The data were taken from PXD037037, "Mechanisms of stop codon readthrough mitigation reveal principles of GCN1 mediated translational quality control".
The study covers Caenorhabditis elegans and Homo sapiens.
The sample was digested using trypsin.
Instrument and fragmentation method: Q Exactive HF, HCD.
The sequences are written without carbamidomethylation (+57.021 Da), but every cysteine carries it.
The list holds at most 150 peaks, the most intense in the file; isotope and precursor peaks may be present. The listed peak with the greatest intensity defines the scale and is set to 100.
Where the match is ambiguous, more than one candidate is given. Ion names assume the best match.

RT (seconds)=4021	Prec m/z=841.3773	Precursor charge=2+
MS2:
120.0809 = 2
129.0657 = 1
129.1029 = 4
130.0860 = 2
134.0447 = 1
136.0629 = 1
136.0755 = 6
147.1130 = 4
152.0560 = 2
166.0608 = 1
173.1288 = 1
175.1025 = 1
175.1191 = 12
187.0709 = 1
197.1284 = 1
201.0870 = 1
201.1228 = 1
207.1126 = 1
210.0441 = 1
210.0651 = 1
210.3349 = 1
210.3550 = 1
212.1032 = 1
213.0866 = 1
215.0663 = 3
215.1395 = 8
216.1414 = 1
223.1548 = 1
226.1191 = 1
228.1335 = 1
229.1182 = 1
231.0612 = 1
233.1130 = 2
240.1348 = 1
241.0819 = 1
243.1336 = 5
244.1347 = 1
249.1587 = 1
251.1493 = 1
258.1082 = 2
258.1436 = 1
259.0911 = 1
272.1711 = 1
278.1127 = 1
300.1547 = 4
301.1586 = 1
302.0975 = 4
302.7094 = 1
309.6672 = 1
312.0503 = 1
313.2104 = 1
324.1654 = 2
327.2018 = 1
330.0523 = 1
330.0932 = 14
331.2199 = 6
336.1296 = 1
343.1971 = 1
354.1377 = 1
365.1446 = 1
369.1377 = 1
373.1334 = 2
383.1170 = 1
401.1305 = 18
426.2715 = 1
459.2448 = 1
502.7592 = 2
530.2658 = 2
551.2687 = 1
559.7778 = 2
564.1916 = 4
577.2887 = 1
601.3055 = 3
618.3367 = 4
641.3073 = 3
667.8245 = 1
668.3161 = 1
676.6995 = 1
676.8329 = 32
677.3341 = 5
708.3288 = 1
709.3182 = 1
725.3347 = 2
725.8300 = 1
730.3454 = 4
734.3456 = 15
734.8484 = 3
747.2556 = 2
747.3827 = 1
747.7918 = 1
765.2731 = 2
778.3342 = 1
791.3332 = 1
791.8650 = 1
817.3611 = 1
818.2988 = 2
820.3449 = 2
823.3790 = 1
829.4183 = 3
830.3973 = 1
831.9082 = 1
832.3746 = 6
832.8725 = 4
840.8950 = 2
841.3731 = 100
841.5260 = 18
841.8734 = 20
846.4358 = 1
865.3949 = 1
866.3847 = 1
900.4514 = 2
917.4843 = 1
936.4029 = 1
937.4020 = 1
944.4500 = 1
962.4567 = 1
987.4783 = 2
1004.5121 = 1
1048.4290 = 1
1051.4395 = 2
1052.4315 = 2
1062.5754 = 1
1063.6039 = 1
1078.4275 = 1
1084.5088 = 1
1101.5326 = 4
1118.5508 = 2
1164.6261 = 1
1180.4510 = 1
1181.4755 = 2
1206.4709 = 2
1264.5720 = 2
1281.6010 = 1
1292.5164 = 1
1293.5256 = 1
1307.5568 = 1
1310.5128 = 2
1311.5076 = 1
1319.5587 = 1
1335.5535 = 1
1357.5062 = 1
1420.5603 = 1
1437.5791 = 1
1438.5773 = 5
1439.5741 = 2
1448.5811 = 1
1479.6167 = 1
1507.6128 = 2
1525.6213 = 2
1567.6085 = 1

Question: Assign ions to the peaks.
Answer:
m/z 175.12: y1
m/z 331.22: y2
m/z 618.34: y5
m/z 747.38: y6
m/z 846.44: y7
m/z 917.48: y8
m/z 459.24: y8^2
m/z 1004.51: y9
m/z 502.76: y9^2
m/z 1118.55: y10
m/z 559.78: y10^2
m/z 1281.60: y11
m/z 641.31: y11^2
m/z 676.83: y12^2
m/z 734.35: y13^2
m/z 791.87: y14^2
m/z 215.07: b2
m/z 330.09: b3
m/z 401.13: b4
m/z 564.19: b5
m/z 765.27: b7
m/z 1507.61: b14
m/z 313.21: y2-H2O
m/z 530.27: y4-NH3
m/z 601.31: y5-NH3
m/z 730.35: y6-NH3
m/z 829.42: y7-NH3
m/z 900.45: y8-NH3
m/z 987.48: y9-NH3
m/z 1101.53: y10-NH3
m/z 551.27: y10-NH3^2
m/z 1264.57: y11-NH3
m/z 667.82: y12-H2O^2
m/z 668.32: y12-NH3^2
m/z 725.33: y13-H2O^2
m/z 383.12: b4-H2O
m/z 747.26: b7-H2O
m/z 818.30: b8-H2O
m/z 187.07: a2
m/z 302.10: a3
m/z 373.13: a4
m/z 832.37: precursor-H2O^2
m/z 841.37: precursor^2
m/z 201.09: int(EA)
m/z 201.12: int(VE-CO)
m/z 229.12: int(VE)
m/z 231.06: int(DD)
m/z 240.13: int(SAV-H2O)
m/z 258.14: int(SAV)
m/z 278.11: int(YN)
m/z 365.14: int(YNS)
m/z 136.08: immonium Y
m/z 677.33: y12^2 iso1
m/z 725.83: y13-H2O^2 iso1
m/z 734.85: y13^2 iso1
m/z 832.87: precursor-H2O^2 iso1
m/z 841.87: precursor^2 iso1

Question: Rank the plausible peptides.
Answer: [+42.0106]-GDDAYNSAVEASERR
ID confidence: confident
Competing matches: -
Further peaks fit a co-eluting peptide: IEGAEEDASRMEEVD/2 at m/z 840.36, with y1 134.04, y2 233.11, b2 243.13, b3 300.15, y8 936.40, y9 1051.44, y13 1437.58